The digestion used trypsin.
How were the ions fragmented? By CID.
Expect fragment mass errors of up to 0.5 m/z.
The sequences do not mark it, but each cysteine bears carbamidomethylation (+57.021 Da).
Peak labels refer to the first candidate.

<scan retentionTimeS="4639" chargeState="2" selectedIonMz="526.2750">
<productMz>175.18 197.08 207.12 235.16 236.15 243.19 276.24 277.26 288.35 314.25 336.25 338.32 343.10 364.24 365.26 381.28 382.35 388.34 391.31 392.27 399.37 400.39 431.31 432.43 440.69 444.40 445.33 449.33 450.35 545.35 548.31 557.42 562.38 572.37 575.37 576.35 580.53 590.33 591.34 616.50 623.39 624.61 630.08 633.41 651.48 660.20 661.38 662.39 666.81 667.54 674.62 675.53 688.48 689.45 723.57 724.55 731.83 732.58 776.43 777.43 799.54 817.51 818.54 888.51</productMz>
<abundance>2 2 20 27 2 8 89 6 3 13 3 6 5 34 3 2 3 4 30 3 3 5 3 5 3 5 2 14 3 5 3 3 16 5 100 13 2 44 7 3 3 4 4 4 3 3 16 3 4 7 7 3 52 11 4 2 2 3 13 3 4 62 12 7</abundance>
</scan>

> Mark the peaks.
175.18 y1; 276.24 y2; 391.31 y3; 575.37 y5; 688.48 y6; 817.51 y7; 888.51 y8; 235.16 b2; 364.24 b3; 590.33 b5; 661.38 b6; 776.43 b7; 557.42 y5-H2O; 799.54 y7-H2O; 572.37 b5-H2O; 207.12 a2; 336.25 a3; 449.33 a4; 562.38 a5; 633.41 a6; 365.26 b3 M+1; 392.27 y3 M+1; 576.35 y5 M+1; 591.34 b5 M+1; 662.39 b6 M+1; 689.45 y6 M+1; 777.43 b7 M+1; 818.54 y7 M+1

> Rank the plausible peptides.
YAELLADTR [99%]

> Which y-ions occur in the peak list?
y1, y2, y3, y5, y6, y7 and y8.

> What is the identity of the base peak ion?
At m/z 575.37: y5, corresponding to the last 5 residues (LADTR), charge 1+.